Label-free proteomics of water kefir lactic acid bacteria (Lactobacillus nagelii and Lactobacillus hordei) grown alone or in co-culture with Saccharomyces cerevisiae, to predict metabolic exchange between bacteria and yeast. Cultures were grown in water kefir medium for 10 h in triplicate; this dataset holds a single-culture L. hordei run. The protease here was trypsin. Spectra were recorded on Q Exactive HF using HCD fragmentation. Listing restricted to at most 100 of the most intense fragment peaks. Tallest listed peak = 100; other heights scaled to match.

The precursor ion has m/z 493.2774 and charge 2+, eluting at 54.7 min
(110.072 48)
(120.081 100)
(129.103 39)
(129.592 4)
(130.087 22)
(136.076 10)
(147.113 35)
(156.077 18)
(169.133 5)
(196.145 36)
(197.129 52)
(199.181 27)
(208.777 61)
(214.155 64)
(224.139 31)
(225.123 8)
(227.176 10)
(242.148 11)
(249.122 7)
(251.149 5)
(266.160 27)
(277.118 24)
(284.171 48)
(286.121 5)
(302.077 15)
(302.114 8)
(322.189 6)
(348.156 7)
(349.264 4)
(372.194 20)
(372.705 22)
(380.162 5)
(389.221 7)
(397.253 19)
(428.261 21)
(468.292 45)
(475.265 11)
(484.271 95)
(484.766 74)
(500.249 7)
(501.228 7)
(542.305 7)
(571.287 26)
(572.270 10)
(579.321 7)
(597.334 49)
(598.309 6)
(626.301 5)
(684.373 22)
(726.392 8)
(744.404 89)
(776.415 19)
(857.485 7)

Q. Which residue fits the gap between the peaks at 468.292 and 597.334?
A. gap=129.042; residue=glutamate (E); residue mass=129.043

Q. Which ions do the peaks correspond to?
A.
ion	m/z
y1	147.113
y2	284.171
y3	397.253
y4	468.292
y5	597.334
y6	744.404
y6++	372.705
y7	857.485
b2	242.148
b3	389.221
y1-H2O	129.103
y1-NH3	130.087
y2-H2O	266.160
y5-H2O	579.321
y6-H2O	726.392
b2-H2O	224.139
b2-NH3	225.123
b3-NH3	372.194
b4-H2O	500.249
b4-NH3	501.228
b5-H2O	571.287
b5-NH3	572.270
b6-H2O	684.373
a2	214.155
precursor-H2O++	484.271
precursor-NH3++	484.766
internal-FE-CO	249.122
internal-LH	251.149
internal-FE	277.118
internal-ALH	322.189
internal-FEA	348.156
Imm-H	110.072
Imm-F	120.081

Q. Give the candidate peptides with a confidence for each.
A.
1. QLFEALHK	99%